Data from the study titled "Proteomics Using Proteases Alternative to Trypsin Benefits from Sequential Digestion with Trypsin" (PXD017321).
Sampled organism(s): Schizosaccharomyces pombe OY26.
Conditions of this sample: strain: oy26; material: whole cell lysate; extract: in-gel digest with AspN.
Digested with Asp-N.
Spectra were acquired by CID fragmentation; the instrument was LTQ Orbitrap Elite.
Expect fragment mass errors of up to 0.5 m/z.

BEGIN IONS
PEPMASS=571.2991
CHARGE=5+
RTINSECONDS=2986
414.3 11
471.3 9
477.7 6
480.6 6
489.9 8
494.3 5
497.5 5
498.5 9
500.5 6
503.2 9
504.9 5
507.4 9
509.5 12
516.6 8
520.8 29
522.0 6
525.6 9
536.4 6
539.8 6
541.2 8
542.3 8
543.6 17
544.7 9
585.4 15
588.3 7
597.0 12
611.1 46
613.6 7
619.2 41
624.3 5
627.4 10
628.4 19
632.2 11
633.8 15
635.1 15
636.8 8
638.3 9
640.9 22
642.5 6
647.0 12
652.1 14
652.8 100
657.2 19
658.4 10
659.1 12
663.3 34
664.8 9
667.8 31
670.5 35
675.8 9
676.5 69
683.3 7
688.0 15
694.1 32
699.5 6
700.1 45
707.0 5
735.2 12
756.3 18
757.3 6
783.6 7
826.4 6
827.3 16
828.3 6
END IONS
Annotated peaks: 414.3 is b4 or b9^2 | 627.4 is b7 | 652.8 is y17^3 | 699.5 is b15^2 | 756.3 is b8 | 757.3 is b8+i | 827.3 is b9 | 828.3 is b9+i
Ranking: {"DAVKAAAEAATTTPVTKKHQMPKHYAS": "highly likely"}
Modifications: none
Theoretical neutral mass: 2851.4651 Da
Precursor mass error: -2.1 ppm
Bonds covered: 5 of 26
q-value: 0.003
Protein: 5-aminolevulinate synthase, mitochondrial (hem1, O14092)
Location: 93-119
Order taken from the database: D1-A7, T11-V15, T16-S27